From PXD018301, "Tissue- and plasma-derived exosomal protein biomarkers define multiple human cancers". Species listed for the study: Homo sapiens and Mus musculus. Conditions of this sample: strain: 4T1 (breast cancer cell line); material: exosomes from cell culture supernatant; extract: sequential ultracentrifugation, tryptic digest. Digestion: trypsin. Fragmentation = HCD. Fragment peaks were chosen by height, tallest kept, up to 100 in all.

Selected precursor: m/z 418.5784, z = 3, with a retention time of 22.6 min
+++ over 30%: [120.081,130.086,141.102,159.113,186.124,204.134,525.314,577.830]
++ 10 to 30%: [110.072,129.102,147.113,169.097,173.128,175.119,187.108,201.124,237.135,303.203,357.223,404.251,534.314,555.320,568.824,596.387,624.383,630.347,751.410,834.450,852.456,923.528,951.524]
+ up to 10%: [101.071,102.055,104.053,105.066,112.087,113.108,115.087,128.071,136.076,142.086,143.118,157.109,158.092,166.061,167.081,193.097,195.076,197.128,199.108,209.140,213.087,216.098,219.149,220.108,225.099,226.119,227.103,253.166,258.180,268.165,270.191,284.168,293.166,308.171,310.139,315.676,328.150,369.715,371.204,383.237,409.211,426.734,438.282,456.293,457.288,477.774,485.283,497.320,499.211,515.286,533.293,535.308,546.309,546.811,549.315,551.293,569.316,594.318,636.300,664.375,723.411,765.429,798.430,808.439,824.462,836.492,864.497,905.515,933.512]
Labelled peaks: none made
Interpretation: not identified